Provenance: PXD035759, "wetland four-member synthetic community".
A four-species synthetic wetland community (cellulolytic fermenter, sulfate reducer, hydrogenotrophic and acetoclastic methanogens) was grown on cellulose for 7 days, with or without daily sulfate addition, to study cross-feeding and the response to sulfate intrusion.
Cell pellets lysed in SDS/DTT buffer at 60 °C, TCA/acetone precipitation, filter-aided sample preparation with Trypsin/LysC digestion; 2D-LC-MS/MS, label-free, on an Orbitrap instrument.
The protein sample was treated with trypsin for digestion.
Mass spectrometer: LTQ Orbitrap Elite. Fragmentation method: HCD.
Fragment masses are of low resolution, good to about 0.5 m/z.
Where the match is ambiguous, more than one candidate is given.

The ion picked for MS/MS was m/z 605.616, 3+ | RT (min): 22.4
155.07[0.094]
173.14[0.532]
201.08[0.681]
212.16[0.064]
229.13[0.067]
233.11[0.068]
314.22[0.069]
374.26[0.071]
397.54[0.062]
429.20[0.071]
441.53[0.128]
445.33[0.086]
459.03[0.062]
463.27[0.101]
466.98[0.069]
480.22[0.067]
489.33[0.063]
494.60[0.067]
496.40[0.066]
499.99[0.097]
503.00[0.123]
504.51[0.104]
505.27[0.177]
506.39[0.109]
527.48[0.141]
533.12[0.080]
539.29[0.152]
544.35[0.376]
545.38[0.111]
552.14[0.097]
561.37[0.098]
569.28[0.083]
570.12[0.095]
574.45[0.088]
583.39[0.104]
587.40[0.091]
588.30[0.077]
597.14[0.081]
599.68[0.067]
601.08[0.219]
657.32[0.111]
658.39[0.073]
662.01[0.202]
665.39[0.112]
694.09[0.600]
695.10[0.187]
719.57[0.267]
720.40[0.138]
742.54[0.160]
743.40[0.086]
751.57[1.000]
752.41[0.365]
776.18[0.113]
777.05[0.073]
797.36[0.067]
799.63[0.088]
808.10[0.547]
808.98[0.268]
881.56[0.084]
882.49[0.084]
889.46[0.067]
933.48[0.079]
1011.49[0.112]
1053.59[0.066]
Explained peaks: 173.14 a2; 201.08 b2; 229.13 y2-NH3; 314.22 b3; 374.26 y3; 429.20 b4; 441.53 y8 2+; 463.27 y13 3+; 527.48 y10 2+; 539.29 y15 3+; 544.35 y5; 545.38 y5 13C; 599.68 parent-H2O 3+; 601.08 y11 2+; 657.32 y6; 694.09 y13 2+; 742.54 y14-H2O 2+; 751.57 y14 2+; 808.10 y15 2+; 881.56 y8; 1053.59 y10
Leading candidate: AEIDGEM(+15.99)GDSHIGLQAR
Confidence: very high
Mods: oxidation on M7 | Chemical formula: C73H119N23O29S | Calculated mass: 1813.8265 Da | Share of listed intensity explained: 54% | Observed mass: 1813.826 Da